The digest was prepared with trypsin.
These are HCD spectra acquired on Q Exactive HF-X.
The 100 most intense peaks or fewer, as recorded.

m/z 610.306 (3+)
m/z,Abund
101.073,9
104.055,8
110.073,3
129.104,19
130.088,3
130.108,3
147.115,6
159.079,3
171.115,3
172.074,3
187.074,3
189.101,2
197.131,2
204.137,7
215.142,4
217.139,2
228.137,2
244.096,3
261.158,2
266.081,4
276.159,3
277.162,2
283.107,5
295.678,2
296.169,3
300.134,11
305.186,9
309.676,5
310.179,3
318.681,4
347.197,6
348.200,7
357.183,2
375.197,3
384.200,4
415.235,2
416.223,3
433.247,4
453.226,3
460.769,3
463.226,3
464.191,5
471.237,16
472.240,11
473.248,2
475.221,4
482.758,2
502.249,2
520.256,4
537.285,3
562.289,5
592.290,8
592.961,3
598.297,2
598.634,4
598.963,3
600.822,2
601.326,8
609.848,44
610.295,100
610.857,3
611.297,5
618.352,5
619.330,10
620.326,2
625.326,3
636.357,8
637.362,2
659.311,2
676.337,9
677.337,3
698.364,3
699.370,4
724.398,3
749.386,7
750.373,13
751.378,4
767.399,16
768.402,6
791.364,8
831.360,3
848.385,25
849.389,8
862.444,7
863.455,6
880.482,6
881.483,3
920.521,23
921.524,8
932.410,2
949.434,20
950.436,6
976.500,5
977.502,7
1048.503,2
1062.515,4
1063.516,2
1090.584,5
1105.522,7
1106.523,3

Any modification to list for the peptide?
The answer is no.

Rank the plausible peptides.
QGIHTVMLTGDNEQTGK - confident

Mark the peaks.
848.385,y8
949.434,y9
129.104,y1-H2O
767.399,b7
750.373,b7-NH3
619.330,b6-NH3
305.186,y3
101.073,a1
676.337,y6
791.364,y7
849.389,y8 M+1
104.055,immonium M
636.357,b6
204.137,y2
749.386,b7-H2O
950.436,y9 M+1
147.115,y1
768.402,b7 M+1
880.482,b8
309.676,b6-H2O++
562.289,y5
433.247,y4
475.221,y9++
318.681,b6++
751.378,b7-NH3 M+1
384.200,b7++
520.256,b5-NH3
1062.515,y10
215.142,int. LT
159.079,int. TG
244.096,int. NE
130.108,y1-H2O M+1
375.197,b7-H2O++
171.115,int. GI
537.285,b5
310.179,b6-H2O++ M+1
110.073,immonium H
677.337,y6 M+1
416.223,y4-NH3
881.483,b8 M+1
831.360,y8-NH3
130.088,y1-NH3
482.758,b9-NH3++
415.235,y4-H2O
932.410,y9-NH3
197.131,int. LT-H2O
637.362,b6 M+1
659.311,y6-NH3
1063.516,y10 M+1

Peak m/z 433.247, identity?
m/z 433.247 is assigned as y4, that is, the last 4 residues (QTGK), charge 1+.

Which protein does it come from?
Cadmium-translocating P-type ATPase (cadA, A0A7Z8G4N3, Carnobacterium divergens), residues 464 to 480.

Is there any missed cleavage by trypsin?
Count: 0.

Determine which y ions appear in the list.
y1, y2, y3, y4, y5, y6, y7, y8, y9 and y10.